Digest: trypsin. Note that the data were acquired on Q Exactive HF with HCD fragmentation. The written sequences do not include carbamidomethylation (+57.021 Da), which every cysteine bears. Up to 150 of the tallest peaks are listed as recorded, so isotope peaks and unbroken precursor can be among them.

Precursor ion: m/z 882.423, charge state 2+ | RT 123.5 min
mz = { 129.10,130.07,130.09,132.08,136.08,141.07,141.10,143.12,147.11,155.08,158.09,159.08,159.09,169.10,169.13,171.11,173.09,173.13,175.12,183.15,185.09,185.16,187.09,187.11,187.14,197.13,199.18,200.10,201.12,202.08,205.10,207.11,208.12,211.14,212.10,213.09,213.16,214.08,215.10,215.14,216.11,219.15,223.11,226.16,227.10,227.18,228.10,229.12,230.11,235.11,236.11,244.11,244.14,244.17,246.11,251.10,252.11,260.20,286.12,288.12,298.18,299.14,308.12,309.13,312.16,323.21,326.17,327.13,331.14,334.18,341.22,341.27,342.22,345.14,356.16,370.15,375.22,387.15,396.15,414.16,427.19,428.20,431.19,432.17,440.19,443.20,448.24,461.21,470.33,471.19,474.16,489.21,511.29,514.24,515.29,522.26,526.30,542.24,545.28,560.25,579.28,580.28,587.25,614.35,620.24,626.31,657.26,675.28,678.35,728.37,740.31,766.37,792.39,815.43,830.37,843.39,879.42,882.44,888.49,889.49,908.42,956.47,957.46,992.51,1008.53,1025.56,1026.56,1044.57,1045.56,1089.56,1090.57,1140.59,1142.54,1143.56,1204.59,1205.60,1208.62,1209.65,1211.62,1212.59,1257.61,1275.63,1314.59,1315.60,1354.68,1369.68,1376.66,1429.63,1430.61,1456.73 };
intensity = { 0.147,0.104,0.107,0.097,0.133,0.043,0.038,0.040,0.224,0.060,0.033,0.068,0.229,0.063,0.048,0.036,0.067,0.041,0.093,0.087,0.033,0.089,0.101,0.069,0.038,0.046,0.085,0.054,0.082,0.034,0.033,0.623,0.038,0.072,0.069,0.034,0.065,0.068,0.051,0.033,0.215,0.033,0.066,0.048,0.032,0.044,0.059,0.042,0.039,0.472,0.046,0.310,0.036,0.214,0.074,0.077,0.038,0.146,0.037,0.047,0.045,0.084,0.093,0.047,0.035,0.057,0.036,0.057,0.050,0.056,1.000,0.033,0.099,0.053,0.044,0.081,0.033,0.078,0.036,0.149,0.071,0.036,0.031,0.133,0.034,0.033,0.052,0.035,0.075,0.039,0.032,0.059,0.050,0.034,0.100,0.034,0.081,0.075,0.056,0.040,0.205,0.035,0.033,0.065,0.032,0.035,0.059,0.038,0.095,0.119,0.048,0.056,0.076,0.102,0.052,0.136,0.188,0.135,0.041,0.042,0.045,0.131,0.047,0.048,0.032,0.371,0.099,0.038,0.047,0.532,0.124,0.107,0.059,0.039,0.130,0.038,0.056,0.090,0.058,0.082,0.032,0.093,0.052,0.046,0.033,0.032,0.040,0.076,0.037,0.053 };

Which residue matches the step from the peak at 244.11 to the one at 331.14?
The step is 87.03; serine (S) has residue mass 87.03 and matches it.

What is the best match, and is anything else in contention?
GWSGTADPLSNVGM(ox)DLK
Confidence: near certain

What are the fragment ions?
y1-H2O = 129.10; y1-NH3 = 130.09; y1 = 147.11; immonium W = 159.09; internal-GTA-H2O = 212.10; a2 = 216.11; internal-SGT-H2O = 228.10; internal-GTA = 230.11; b2 = 244.11; internal-SGT = 246.11; y2 = 260.20; internal-TAD = 288.12; internal-PLS = 298.18; internal-DPL = 326.17; b3 = 331.14; internal-GTAD = 345.14; b4-H2O = 370.15; y3 = 375.22; a5 = 461.21; b5-H2O = 471.19; b5 = 489.21; internal-PLSNV = 511.29; y5-CH4SO = 515.29; y4 = 522.26; b6-H2O = 542.24; y10++ = 545.28; b6 = 560.25; y5 = 579.28; y5 iso1 = 580.28; y6-CH4SO = 614.35; b7-H2O = 657.26; y6 = 678.35; y7 = 792.39; y8-CH4SO = 815.43; y8 = 879.42; y9 = 992.51; y10-CH4SO = 1025.56; y10-CH4SO iso1 = 1026.56; y10 = 1089.56; y10 iso1 = 1090.57; y11-CH4SO = 1140.59; y11 = 1204.59; y11 iso1 = 1205.60; y12-H2O = 1257.61; y12 = 1275.63; y13 = 1376.66; y15-CH4SO = 1456.73

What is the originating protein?
NADH dehydrogenase [ubiquinone] iron-sulfur protein 4, mitochondrial (lpd-5, Q9N4L8, Caenorhabditis elegans), residues 112 to 128.

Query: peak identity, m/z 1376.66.
m/z 1376.66 is labelled y13, which refers to the last 13 residues (TADPLSNVGMDLK), charge 1+.